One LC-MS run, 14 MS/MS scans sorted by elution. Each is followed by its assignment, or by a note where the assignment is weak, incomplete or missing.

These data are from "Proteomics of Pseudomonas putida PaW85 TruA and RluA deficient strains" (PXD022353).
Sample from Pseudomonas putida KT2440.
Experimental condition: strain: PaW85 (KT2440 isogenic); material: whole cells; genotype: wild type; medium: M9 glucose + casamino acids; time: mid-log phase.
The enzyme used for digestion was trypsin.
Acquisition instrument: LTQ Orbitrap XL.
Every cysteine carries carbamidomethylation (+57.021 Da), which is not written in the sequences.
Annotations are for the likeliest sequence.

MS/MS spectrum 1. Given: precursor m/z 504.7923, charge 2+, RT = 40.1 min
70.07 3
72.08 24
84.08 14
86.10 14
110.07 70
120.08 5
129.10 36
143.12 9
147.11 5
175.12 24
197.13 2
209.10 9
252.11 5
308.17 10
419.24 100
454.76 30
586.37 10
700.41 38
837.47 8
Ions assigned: 175.12 = y1; 586.37 = y5; 700.41 = y6; 837.47 = y7; 419.24 = y7++; 454.76 = y8++; 308.17 = b3; 143.12 = a2; 209.10 = internal AH; 252.11 = internal HN; 72.08 = Imm-V; 86.10 = Imm-L/I; 110.07 = Imm-H
Top candidate: VAHNNAILR picked at isotope +1
Probability correct: 0.99

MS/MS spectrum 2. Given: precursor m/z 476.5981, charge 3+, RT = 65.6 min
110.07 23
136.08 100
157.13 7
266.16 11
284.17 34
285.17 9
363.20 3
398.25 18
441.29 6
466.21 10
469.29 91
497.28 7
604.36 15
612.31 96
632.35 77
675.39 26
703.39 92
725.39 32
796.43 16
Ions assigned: 284.17 = y2; 497.28 = y4; 612.31 = y5; 725.39 = y6; 363.20 = y6++; 796.43 = y7; 285.17 = b2; 398.25 = b3; 469.29 = b4; 632.35 = b5; 703.39 = b6; 266.16 = y2-H2O; 441.29 = a4; 604.36 = a5; 675.39 = a6; 466.21 = internal N[+0.9840]NVH; 110.07 = Imm-H; 136.08 = Imm-Y
Top candidate: RQLAYAIN[+0.9840]NVHK
Probability correct: 0.90
Competing matches: RQLAYAINN[+0.9840]VHK 0.10

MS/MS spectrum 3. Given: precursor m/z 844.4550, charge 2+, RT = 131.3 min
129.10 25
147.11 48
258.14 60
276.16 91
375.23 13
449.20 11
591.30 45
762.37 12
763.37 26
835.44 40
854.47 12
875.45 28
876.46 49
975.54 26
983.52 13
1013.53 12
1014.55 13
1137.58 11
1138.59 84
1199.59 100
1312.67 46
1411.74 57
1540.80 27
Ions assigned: 147.11 = y1; 276.16 = y2; 375.23 = y3; 854.47 = b8; 983.52 = b9; 1199.59 = b11; 1312.67 = b12; 1411.74 = b13; 129.10 = y1-H2O; 258.14 = y2-H2O; 591.30 = b11-H2O++; 835.44 = prec-NH3++
Top candidate: RGAEEVLVESELVEK picked at isotope +1
Probability correct: 0.90

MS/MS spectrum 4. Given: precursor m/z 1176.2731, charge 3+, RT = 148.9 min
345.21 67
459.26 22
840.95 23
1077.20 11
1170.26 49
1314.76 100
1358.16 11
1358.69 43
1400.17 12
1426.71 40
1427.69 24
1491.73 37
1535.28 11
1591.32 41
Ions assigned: 345.21 = y3; 459.26 = y4; 1358.69 = y25++; 1491.73 = y27++; 1170.26 = prec-H2O+++
Top candidate: GKLFVEHGQEIYN[+0.9840]GQIIGLNSRDNDLGVNPTK
Probability correct: 0.25
Competing matches: GKLFVEHGQEIYNGQIIGLNSRDNDLGVNPTK picked at isotope +1 0.20; GKLFVEHGQEIYNGQIIGLNSRDN[+0.9840]DLGVNPTK 0.05

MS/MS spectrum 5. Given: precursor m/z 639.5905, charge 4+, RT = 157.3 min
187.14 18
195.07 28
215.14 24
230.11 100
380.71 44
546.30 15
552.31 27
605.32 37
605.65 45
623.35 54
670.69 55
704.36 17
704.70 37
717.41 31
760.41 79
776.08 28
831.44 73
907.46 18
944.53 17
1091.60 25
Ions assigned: 552.31 = y4; 623.35 = y5; 760.41 = y6; 380.71 = y6++; 831.44 = y7; 944.53 = y8; 1091.60 = y9; 546.30 = y9++; 907.46 = y16++; 605.32 = y16+++; 670.69 = y18+++; 704.36 = y19+++; 230.11 = b2; 187.14 = internal TL-CO; 215.14 = internal TL; 605.65 = y16+++ isotope; 704.70 = y19+++ isotope
Top candidate: TQTLTPVHEVNSGVFLAHATIYR picked at isotope +1
Probability correct: 0.90

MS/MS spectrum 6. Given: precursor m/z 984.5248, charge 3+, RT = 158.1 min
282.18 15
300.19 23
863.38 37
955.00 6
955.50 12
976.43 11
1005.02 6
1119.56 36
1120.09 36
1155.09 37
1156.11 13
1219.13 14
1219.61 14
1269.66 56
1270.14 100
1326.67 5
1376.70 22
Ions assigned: 955.00 = y17++; 1119.56 = y20++; 1155.09 = y21++; 1219.13 = y22++; 1269.66 = y23++; 1376.70 = y25++; 300.19 = b3; 282.18 = b3-H2O; 955.50 = y17++ isotope
Top candidate: VVTITQATEVGTVYRPDELKAISATCK picked at isotope +1
Probability correct: 0.55
Competing matches: VVTLTQATEVGTVYRPDELKAISATCK picked at isotope +1 0.20; VVTITQATEVGSVYRPEELKAISATCK picked at isotope +1 0.10

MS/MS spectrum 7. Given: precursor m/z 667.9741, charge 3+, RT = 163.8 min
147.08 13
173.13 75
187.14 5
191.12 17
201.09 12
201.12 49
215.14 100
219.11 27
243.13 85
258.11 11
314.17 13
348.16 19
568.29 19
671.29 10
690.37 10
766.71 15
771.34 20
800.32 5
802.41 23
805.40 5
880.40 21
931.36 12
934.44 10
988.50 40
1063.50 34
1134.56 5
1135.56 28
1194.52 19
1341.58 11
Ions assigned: 690.37 = y6; 805.40 = y7; 934.44 = y8; 1063.50 = y9; 1194.52 = y10; 1341.58 = y11; 671.29 = y11++; 771.34 = y13++; 880.40 = y15++; 243.13 = b2; 314.17 = b3; 215.14 = a2; 191.12 = internal AF-CO; 201.09 = internal EA; 219.11 = internal AF; 348.16 = internal EAF
Top candidate: LEAFAEFMEEN[+0.9840]GEKQTK
Probability correct: 0.98

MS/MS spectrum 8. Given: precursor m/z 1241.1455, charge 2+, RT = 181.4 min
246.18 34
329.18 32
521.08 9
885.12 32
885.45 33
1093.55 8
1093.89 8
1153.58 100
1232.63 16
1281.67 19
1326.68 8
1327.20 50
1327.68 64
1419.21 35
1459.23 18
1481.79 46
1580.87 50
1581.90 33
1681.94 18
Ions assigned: 246.18 = y2; 1153.58 = y10; 1281.67 = y11; 1481.79 = y13; 1580.87 = y14; 329.18 = b3; 1327.68 = b11
Top candidate: TVQWQEQVSLKPYNTFGIDVK picked at isotope +1
Probability correct: 0.90

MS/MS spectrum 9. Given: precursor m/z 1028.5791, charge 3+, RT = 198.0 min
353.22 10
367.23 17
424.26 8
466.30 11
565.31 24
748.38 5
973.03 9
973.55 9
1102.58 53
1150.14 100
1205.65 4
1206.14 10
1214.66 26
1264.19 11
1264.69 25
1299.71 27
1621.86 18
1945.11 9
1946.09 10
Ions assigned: 565.31 = y5; 1621.86 = y15; 973.03 = y18++; 1150.14 = y22++; 1214.66 = y23++; 1264.19 = y24++; 1299.71 = y25++; 1205.65 = y23-H2O++; 1206.14 = y23-NH3++; 367.23 = b4-H2O; 466.30 = b5-H2O; 1264.69 = y24++ isotope
Top candidate: AILSVAVEPVASPLISQTLAGEELKPSPHK picked at isotope +2
Probability correct: 0.60

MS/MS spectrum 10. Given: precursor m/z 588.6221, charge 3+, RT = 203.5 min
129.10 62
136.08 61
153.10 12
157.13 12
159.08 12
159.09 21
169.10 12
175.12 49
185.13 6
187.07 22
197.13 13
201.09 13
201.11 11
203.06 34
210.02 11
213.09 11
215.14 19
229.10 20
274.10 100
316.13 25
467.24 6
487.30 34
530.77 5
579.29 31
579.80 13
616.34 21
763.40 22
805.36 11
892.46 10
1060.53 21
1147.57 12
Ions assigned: 175.12 = y1; 487.30 = y4; 616.34 = y5; 763.40 = y6; 892.46 = y7; 1060.53 = y9; 530.77 = y9++; 1147.57 = y10; 203.06 = b2; 274.10 = b3; 157.13 = internal AL-CO; 159.08 = internal DA-CO; 169.10 = internal PA; 185.13 = internal AL; 187.07 = internal DA; 201.09 = internal AE; 201.11 = internal PM-CO; 229.10 = internal PM
Top candidate: SDALPMSPAEFEQALR picked at isotope +2
Probability correct: 0.99

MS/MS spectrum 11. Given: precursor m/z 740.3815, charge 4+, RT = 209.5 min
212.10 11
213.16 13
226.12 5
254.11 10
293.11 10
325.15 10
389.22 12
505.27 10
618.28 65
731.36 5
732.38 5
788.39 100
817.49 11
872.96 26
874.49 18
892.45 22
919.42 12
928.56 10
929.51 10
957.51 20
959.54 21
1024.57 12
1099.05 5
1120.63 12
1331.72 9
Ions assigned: 618.28 = y6; 731.36 = y7; 788.39 = y8; 919.42 = y9; 213.16 = b2; 505.27 = b4; 212.10 = internal PN; 226.12 = internal PGA; 293.11 = internal YE
Top candidate: LVYEPGALGRPGLVM[+15.9949]APNWMGIGEGAER picked at isotope +2
Probability correct: 0.45
Competing matches: LVYEPGSLGRPGLVMAPNWMGIGEGAER picked at isotope +2 0.05; LVYEPGALGRPGLVMAPNWM[+15.9949]GIGEGAER picked at isotope +2 0.05

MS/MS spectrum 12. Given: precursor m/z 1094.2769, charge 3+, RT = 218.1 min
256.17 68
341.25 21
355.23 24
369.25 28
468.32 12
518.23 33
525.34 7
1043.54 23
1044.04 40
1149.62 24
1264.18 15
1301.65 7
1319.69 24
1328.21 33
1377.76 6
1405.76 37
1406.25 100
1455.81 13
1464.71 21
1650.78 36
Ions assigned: 1043.54 = y19++; 1149.62 = y21++; 1405.76 = y26++; 256.17 = b3; 369.25 = b4; 468.32 = b5; 525.34 = b6; 341.25 = a4; 355.23 = internal AALV; 1044.04 = y19++ isotope; 1406.25 = y26++ isotope
Top candidate: LAALVGVQDLLVVDTPDALLIAHKDHAQDVK picked at isotope +3
Probability correct: 0.40
Competing matches: LAALVGVENLLVVDTPDALLIAHKDHAQDVK picked at isotope +3 0.05; LAALVGVQDLLVVDTPDALLIAHKDHAQ[+0.9840]DVK picked at isotope +2 0.05; LAALVGVQ[+0.9840]DLLVVDTPDALLIAHKDHAQDVK picked at isotope +2 0.05

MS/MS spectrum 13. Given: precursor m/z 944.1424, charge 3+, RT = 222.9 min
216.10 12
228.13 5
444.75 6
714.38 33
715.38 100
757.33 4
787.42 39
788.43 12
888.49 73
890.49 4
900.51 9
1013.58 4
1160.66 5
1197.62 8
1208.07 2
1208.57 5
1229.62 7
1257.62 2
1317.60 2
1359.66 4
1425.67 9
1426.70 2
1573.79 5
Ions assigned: 787.42 = y7; 900.51 = y8; 1013.58 = y9; 1160.66 = y10; 757.33 = b7
Top candidate: GVEEQDVVVQVDDQEFLLPIDSIDK picked at isotope +1
Probability correct: 0.60

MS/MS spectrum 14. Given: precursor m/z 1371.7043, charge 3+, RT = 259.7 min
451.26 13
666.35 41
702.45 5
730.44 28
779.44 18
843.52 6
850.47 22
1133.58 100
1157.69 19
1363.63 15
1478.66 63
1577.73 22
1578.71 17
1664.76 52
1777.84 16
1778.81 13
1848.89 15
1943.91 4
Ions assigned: 451.26 = y3; 666.35 = y5; 779.44 = y6; 850.47 = y7; 1133.58 = y10; 1363.63 = y12; 1478.66 = y13; 1577.73 = y14; 1664.76 = y15; 1777.84 = y16; 1848.89 = y17; 730.44 = b7; 843.52 = b8; 1157.69 = b11; 702.45 = a7
Top candidate: LGLYIAVLSNIIELWDSTFNALSVDDDPGEALSQYIR picked at isotope +2
Probability correct: 0.85